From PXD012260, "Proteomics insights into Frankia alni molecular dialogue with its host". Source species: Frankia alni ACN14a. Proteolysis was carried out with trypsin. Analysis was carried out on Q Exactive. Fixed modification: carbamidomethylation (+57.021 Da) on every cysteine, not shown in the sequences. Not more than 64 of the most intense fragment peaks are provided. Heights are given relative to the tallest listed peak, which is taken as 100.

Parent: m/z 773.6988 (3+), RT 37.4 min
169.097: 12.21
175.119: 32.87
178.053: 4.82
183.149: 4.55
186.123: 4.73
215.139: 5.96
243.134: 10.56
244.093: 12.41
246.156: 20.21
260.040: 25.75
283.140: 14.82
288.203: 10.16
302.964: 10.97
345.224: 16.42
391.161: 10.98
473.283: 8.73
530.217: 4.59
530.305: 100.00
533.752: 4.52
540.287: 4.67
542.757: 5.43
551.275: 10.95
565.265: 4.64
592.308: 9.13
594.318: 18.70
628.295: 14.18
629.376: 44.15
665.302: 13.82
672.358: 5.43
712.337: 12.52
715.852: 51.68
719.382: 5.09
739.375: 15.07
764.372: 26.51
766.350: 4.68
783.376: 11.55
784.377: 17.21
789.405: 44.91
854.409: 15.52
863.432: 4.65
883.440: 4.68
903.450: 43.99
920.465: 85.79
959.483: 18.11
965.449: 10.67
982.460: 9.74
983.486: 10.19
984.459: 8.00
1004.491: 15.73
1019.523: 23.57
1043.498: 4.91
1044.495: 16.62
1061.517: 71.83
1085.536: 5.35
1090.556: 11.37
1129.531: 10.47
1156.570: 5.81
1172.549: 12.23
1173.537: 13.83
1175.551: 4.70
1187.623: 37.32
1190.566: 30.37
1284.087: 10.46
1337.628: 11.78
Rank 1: DGKKYFDQFEGTNCVGQVAR
Chance of being right: 99%
Modifications: only the fixed ones
Molecular formula: C100H151N29O33S
Share of listed intensity explained: 54%
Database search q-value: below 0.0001
Residues whose order the peaks leave open: D1-Y5
Identified fragments:
y5	530.305
y10	1061.517
y7	789.405
y6	629.376
y8	903.450
y1	175.119
y11	1190.566
y2	246.156
y10-NH3	1044.495
y3	345.224
y9	1004.491
b7	854.409
b6	739.375
b3-H2O	283.140
y11-NH3	1173.537
int(DQ)	244.093
y11-H2O	1172.549
y12	1337.628
int(FDQ)	391.161
b8-NH3	965.449
b9	1129.531
b8	982.460
b5	592.308
y4	473.283
y10-H2O	1043.498
int(GK)	186.123
b9²⁺	565.265
Likely also present: GSTDPAVGVVSMSGGAR, charge 2, m/z 774.38; its peaks: b7 628.295, y7 665.302, y8 764.372, y10 920.465, y13 1187.623